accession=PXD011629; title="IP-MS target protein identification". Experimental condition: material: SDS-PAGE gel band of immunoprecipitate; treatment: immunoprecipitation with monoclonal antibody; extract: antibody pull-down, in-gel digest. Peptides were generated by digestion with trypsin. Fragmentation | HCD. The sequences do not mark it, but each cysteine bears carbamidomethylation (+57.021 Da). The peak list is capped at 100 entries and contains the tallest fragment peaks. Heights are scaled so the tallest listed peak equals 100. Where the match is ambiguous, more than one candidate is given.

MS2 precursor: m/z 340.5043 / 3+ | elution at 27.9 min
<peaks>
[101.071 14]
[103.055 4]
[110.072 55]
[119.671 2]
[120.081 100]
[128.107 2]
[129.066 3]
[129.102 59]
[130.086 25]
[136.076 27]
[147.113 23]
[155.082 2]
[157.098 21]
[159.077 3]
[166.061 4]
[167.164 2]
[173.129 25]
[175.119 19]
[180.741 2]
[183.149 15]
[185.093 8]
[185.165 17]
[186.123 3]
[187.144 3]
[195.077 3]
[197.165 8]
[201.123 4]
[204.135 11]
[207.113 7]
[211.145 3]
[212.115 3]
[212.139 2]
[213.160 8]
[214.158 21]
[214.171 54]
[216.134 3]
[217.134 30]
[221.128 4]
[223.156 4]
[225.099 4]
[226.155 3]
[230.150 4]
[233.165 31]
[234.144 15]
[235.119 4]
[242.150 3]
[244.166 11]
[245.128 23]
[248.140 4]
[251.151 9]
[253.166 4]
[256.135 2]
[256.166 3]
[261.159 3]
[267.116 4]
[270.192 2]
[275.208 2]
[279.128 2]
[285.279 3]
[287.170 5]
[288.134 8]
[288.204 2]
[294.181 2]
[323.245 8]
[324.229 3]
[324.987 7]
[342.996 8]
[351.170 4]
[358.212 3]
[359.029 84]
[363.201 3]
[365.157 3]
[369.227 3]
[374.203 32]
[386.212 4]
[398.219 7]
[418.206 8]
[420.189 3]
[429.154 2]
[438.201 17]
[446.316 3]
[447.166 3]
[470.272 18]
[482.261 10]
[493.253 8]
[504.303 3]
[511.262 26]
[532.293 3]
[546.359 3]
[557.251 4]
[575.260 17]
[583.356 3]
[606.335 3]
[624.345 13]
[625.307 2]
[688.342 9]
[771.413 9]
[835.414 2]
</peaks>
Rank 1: SPFLHSGM(ox)K (98%)
Modifications: oxidation on M8
Precursor error: +0.5 ppm
Protein: AT-rich interactive domain-containing protein 1A (ARID1A, O14497)
Position in protein: 1604-1612
Organism: Homo sapiens
Measured neutral mass: 1018.491 Da
Fragment assignments: H immonium 110.072, F immonium 120.081, y1-H2O 129.102, y1-NH3 130.086, y1 147.113, a2 157.098, b2 185.093, y2-CH4SO 230.150, y5-CH4SO++ 256.135, y5-H2O++ 279.128, y3-CH4SO 287.170, y5++ 288.134, y3 351.170, int. PFL 358.212, y4-CH4SO 374.203, y7-CH4SO++ 386.212, int. FLH 398.219, y7++ 418.206, y4-H2O 420.189, int. HSGM(ox) 429.154, y4 438.201, y5-CH4SO 511.262, y5-H2O 557.251, y5 575.260, y6-CH4SO 624.345, y6 688.342, y7-CH4SO 771.413, y7 835.414